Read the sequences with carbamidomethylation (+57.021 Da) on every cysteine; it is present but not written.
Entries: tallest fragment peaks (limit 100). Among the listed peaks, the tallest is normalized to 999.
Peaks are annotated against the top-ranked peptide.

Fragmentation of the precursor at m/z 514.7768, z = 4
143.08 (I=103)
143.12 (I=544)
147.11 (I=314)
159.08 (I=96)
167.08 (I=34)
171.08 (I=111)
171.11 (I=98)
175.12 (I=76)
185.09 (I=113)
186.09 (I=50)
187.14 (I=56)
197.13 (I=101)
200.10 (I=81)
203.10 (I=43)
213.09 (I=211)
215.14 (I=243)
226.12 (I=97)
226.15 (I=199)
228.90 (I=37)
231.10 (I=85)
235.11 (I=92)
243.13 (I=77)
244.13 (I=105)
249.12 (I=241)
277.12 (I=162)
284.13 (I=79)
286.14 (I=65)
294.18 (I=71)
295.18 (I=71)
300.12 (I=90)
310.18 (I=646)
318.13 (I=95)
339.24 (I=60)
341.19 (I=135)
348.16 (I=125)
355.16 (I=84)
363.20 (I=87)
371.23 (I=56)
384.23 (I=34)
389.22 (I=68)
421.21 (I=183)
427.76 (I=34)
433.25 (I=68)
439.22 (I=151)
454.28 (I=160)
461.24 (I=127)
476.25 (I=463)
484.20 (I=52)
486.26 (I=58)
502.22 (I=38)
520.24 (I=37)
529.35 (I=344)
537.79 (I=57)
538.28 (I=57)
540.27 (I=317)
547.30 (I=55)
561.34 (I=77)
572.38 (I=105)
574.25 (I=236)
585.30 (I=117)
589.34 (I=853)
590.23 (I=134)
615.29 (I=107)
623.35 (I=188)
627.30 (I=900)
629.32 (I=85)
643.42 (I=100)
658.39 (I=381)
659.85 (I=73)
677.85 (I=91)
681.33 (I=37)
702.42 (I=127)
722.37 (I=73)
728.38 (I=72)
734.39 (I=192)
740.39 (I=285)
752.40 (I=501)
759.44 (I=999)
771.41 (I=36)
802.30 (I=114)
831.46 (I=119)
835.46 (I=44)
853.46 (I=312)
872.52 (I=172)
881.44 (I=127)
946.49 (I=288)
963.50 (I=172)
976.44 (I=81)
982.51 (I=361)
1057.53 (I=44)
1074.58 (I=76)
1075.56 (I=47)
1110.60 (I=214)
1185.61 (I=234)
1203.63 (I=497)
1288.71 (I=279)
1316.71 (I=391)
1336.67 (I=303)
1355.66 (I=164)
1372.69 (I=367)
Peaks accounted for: 627.30 (y5), 589.34 (b5), 310.18 (y2), 1203.63 (b10), 476.25 (b4), 1316.71 (b11), 982.51 (y8), 540.27 (y4), 147.11 (y1), 853.46 (y7), 1336.67 (y11-H2O), 946.49 (b8), 740.39 (y6), 1288.71 (a11), 215.14 (LE-CO internal), 1185.61 (b10-H2O), 1110.60 (y9), 213.09 (TE-H2O internal), 226.15 (b2), 734.39 (y12++), 421.21 (y3-H2O), 439.22 (y3), 702.42 (b6), 461.24 (PSYI internal), 348.16 (PSY internal), 831.46 (b7), 185.09 (PS internal), 244.13 (DK internal), 318.13 (STE internal), 677.85 (y11++), 300.12 (STE-H2O internal), 231.10 (TE internal), 561.34 (a5), 243.13 (LE internal), 1074.58 (b9), 722.37 (y6-H2O), 295.18 (b3-H2O), 486.26 (LEDK internal), 537.79 (b9++), 371.23 (KEI internal), 547.30 (y9-NH3++), 835.46 (y7-H2O), 203.10 (TE-CO internal), 502.22 (EDKE internal), 167.08 (PS-H2O internal)
What it could be:
- KPSYILEDKEILSTEYK | near certain, 99%
Precursor mass error: +0.2 ppm
Share of listed intensity explained: 55%
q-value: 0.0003
Neutral mass: 2055.078 Da
Residues the ladder does not order: K1-P2, S3-Y4

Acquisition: Origin (species): Flavobacterium johnsoniae. The digesting enzyme was trypsin. MS instrument: Q Exactive Plus. Fragment peaks have been charge-reduced to 1+ wherever their charge could be determined.